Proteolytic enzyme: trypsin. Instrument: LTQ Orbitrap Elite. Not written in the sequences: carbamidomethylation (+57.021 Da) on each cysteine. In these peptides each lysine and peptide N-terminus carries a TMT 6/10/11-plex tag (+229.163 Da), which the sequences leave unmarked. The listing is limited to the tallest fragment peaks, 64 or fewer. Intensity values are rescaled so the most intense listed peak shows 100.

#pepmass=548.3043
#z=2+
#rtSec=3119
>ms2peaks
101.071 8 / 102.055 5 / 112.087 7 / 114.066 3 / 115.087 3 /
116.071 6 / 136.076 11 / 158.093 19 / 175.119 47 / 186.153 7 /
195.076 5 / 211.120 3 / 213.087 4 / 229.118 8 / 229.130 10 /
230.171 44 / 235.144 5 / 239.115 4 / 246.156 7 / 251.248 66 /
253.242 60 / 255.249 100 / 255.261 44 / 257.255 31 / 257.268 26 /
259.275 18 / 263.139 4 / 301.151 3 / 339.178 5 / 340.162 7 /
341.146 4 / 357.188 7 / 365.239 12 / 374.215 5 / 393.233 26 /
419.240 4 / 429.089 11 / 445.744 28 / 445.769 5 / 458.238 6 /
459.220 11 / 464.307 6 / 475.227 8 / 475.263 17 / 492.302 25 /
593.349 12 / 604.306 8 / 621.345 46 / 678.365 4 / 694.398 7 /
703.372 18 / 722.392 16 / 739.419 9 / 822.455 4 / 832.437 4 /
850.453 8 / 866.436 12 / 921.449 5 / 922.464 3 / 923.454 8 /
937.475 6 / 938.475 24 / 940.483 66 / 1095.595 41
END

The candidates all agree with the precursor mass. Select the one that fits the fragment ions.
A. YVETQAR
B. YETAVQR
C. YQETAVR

A, namely YVETQAR. The matched b and y ions number 11 for A, 3 for B and 3 for C.

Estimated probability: 99%
Ions assigned:
* 175.119 = y1
* 621.345 = b3
* 230.171 = tag ion
* 1095.595 = precursor
* 393.233 = b1
* 492.302 = b2
* 158.093 = y1-NH3
* 703.372 = y6
* 475.263 = y4
* 722.392 = b4
* 593.349 = a3
* 365.239 = a1
* 136.076 = Y immonium
* 229.130 = y2-NH3
* 850.453 = b5
* 604.306 = y5
* 101.071 = Q immonium
* 112.087 = R-NH3 immonium
* 357.188 = y3-NH3
* 694.398 = a4
* 246.156 = y2
* 464.307 = a2
* 458.238 = y4-NH3
* 102.055 = E immonium
* 374.215 = y3
* 832.437 = b5-H2O
* 822.455 = a5
* 301.151 = int. TQA